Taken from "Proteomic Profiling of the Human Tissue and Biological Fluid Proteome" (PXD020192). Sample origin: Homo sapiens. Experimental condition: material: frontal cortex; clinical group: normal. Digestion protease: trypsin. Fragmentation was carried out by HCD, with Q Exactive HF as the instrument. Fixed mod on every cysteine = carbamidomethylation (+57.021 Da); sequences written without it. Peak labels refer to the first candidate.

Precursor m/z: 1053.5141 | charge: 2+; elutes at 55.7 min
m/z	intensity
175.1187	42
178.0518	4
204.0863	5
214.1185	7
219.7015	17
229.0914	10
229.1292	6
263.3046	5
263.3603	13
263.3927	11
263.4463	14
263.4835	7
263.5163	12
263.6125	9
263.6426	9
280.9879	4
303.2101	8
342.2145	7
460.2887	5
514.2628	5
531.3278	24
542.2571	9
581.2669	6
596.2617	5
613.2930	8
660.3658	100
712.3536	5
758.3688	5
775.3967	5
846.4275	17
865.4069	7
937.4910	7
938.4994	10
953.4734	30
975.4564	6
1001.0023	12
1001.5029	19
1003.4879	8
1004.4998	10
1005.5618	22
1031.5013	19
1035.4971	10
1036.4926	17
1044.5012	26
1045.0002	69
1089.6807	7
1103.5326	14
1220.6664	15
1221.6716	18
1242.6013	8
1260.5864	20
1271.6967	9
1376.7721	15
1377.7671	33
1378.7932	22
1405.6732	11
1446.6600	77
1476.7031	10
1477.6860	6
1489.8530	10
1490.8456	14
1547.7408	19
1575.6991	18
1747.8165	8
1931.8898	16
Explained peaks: 175.1187 = y1, 460.2887 = y4, 531.3278 = y5, 660.3658 = y6, 775.3967 = y7, 846.4275 = y8, 975.4564 = y9, 1103.5326 = y10, 953.4734 = y17 2+, 542.2571 = b5, 613.2930 = b6, 1003.4879 = b9, 1260.5864 = b11, 1446.6600 = b13, 1575.6991 = b14, 1747.8165 = b16, 1931.8898 = b18, 229.1292 = y2-NH3, 342.2145 = y3-NH3, 758.3688 = y7-NH3, 1405.6732 = y12-NH3, 1476.7031 = y13-NH3, 1547.7408 = y14-NH3, 596.2617 = b6-NH3, 1242.6013 = b11-H2O, 865.4069 = b16-H2O 2+, 514.2628 = a5, 1044.5012 = precursor-H2O 2+, 1045.0002 = precursor-NH3 2+, 229.0914 = internal-NN, 1004.4998 = b9 isotope
Top candidate: AENNLAAYRQEADEATLAR, very strong
Modifications: none
Theoretical neutral mass: 2105.0138 Da
Precursor mass error: -0.1 ppm
Matched intensity: 60%
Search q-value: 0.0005
Protein match: Glial fibrillary acidic protein (GFAP, P14136)
Observed mass: 2105.014 Da
Order not shown by the fragments: A1-E2, N3-L5, A7-R9, L17-A18